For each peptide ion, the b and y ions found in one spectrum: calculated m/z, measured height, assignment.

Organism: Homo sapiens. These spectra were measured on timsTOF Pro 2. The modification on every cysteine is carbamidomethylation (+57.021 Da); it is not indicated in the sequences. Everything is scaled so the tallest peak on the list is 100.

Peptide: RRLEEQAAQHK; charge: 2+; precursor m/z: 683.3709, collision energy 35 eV
412.230 | 66 y3; 554.305 | 29 y5; 682.363 | 35 y6;
684.379 | 100 b5; 811.406 | 31 y7; 1053.532 | 14 y9;
1082.570 | 29 b9

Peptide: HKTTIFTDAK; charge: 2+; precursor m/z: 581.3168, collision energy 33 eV
218.150 | 39 y2; 266.161 | 16 b2; 333.177 | 65 y3;
367.209 | 62 b3; 434.225 | 60 y4; 581.293 | 16 y5;
581.341 | 64 b5; 694.377 | 34 y6; 728.409 | 7 b6;
795.425 | 7 y7; 829.457 | 15 b7; 896.472 | 100 y8;
944.484 | 21 b8; 1015.521 | 8 b9; 1024.567 | 76 y9

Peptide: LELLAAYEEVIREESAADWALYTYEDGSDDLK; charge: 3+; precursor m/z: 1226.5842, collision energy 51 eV
469.302 | 28 b4; 540.339 | 13 b5; 577.283 | 12 y5;
611.376 | 39 b6; 653.278 | 66 y11^2; 700.893 | 86 b12^2;
878.374 | 57 y8; 903.482 | 75 b8; 1002.002 | 100 b18^2;
1130.560 | 75 b20^2; 1142.485 | 31 y10; 1217.538 | 27 y21^2;
1305.548 | 29 y11; 1388.135 | 40 y24^2; 1418.632 | 12 y12;
1605.225 | 64 y28^2

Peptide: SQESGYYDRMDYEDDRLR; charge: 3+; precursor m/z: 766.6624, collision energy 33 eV
345.140 | 27 b3; 432.173 | 30 b4; 444.304 | 30 y3;
483.736 | 100 y7^2; 559.331 | 21 y4; 606.769 | 10 y9^2;
684.820 | 28 y10^2; 933.907 | 38 y14^2; 977.423 | 32 y15^2;
1041.945 | 27 y16^2; 1217.489 | 18 b10; 1332.516 | 17 b11

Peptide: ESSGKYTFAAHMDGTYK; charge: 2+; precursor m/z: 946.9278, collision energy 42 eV
468.245 | 94 y4; 489.230 | 75 b5; 652.294 | 87 b6;
714.313 | 58 y6; 753.341 | 100 b7; 851.372 | 57 y7;
922.409 | 11 y8; 971.447 | 12 b9; 993.446 | 11 y9;
1140.514 | 65 y10; 1179.543 | 36 b11; 1241.562 | 44 y11;
1404.625 | 11 y12; 1425.610 | 13 b13